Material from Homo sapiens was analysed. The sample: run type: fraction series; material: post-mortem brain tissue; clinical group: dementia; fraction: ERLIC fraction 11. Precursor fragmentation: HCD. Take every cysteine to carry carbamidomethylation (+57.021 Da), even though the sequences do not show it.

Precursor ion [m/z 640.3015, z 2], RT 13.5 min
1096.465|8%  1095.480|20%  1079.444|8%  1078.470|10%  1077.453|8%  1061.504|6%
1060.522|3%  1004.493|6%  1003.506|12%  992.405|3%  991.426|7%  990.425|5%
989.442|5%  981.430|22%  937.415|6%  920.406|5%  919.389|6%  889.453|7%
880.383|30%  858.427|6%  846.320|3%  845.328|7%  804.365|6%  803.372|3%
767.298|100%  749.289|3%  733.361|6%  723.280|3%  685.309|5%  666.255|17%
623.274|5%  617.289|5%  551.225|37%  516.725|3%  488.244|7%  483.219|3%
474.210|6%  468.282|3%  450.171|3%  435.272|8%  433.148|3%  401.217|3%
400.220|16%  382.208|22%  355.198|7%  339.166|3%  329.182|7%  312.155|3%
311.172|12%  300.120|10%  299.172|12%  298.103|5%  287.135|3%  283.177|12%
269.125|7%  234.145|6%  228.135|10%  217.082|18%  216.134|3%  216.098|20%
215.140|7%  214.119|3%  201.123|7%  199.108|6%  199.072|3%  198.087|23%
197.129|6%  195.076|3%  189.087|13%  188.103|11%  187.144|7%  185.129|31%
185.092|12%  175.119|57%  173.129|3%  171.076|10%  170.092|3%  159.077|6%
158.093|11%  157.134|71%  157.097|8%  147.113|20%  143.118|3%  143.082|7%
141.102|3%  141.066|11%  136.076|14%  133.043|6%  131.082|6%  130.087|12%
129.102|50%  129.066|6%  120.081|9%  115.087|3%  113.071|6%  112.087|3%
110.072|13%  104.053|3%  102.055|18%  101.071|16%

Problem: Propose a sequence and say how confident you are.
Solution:
1. ALNTITDTCDR - 99%

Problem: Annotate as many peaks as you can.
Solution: 112.09 imm. R-NH3, 133.04 imm. C(cam), 157.13 a2, 158.09 y1-NH3, 175.12 y1, 185.13 b2, 187.14 int TI-CO, 188.10 int NT-CO, 189.09 int TD-CO, 197.13 int TI-H2O, 198.09 int NT-H2O, 199.07 int TD-H2O, 215.14 int TI, 216.10 int NT, 217.08 int TD, 228.14 int LN, 299.17 b3, 311.17 int LNT-H2O, 329.18 int LNT, 382.21 b4-H2O, 400.22 b4, 433.15 y3-NH3, 551.23 y4, 666.26 y5, 749.29 y6-H2O, 767.30 y6, 880.38 y7, 981.43 y8, 1095.48 y9

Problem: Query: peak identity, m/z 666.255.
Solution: At m/z 666.255: y5, corresponding to the last 5 residues (DTCDR), charge 1+.